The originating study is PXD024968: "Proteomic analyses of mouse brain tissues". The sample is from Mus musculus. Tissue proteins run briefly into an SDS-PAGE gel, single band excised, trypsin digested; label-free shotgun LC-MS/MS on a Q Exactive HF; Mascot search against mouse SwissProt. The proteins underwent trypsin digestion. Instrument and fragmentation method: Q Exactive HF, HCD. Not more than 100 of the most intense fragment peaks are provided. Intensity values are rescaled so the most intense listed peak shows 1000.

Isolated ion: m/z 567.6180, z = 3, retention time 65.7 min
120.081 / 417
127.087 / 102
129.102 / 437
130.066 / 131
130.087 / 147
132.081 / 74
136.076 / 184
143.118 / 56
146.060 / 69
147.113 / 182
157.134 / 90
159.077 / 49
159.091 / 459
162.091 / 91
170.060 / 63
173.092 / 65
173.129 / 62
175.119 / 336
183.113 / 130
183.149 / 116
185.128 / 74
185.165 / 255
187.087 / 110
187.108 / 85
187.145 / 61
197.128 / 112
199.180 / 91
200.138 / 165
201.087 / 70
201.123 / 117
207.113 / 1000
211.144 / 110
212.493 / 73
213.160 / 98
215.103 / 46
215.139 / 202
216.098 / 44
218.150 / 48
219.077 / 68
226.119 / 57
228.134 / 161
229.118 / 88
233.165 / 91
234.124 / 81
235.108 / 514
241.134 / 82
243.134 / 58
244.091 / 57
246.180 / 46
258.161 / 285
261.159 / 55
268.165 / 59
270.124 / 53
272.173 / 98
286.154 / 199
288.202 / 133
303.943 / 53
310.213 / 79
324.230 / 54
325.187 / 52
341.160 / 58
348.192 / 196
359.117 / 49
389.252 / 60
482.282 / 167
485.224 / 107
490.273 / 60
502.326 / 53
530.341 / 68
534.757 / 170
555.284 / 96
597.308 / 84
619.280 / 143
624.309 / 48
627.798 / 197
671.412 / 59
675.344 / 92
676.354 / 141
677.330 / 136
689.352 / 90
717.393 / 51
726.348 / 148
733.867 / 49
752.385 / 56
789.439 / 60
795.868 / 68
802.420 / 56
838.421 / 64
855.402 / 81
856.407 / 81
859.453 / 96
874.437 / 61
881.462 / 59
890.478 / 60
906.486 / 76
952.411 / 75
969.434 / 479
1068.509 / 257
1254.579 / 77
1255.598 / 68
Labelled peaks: 175.119 = y1 +R; 288.202 = y2 +L; 482.282 = y3 +H[Carbamidomethyl]; 597.308 = y4 +D; 726.348 = y5 +E; 855.402 = y6 +E; 969.434 = y7 +N; 485.224 = y7++; 1068.509 = y8 +V; 534.757 = y8++; 1254.579 = y9 +W; 627.798 = y9++; 677.330 = y10++ +V; 733.867 = y11++ +L; 235.108 = b2 +SF; 348.192 = b3 +L; 952.411 = y7-NH3; 619.280 = y9-NH3++; 207.113 = a2; 185.165 = internal LV-CO; 213.160 = internal LV; 216.098 = internal NE-CO; 233.165 = internal FL-CO; 244.091 = internal NE; 258.161 = internal VW-CO; 261.159 = internal FL; 286.154 = internal VW; 120.081 = F immonium; 159.091 = W immonium; 856.407 = y6 M+1
Hits:
1) SFLVWVNEEDH[Carbamidomethyl]LR | 0.90
Calculated monoisotopic mass: 1699.8318 Da
Mass error: +0.2 ppm
Intensity explained: 51%
From protein: Creatine kinase M-type (Ckm, P07310)
Protein's organism: Mus musculus
Residues whose order the peaks leave open: S1-F2